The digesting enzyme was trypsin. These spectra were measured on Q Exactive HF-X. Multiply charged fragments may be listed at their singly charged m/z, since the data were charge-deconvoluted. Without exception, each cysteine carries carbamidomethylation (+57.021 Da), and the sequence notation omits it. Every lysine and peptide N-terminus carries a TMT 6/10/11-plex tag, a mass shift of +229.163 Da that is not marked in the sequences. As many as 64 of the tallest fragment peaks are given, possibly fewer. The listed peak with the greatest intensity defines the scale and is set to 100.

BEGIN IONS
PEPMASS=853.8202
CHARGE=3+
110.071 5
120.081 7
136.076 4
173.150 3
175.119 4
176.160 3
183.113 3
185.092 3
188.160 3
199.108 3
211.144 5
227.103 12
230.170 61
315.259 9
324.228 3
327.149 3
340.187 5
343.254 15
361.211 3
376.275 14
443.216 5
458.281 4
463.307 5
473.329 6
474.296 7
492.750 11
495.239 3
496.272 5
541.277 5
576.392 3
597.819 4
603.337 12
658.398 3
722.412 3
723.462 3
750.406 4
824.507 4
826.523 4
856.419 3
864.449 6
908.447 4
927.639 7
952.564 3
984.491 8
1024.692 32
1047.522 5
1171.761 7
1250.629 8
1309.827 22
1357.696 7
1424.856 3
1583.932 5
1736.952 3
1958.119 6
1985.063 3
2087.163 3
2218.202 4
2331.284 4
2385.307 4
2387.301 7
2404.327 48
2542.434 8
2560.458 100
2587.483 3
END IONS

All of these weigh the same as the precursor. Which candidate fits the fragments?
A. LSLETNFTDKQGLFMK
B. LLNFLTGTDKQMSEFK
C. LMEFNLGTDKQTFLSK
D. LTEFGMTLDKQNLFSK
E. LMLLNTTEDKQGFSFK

Answer: C
b and y ions matched to peaks: 6 for A, 2 for B, 14 for C, 4 for D and 3 for E.

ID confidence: 99%
Peak labels: 230.170 whole tag; 1309.827 y7; 343.254 b1; 376.275 y1; 603.337 b3; 315.259 a1; 1250.629 b9; 120.081 immonium F; 474.296 b2; 864.449 b5; 463.307 y2; 750.406 b4; 824.507 y5; 722.412 a4; 952.564 y6; 576.392 y3; 723.462 y4; 1424.856 y8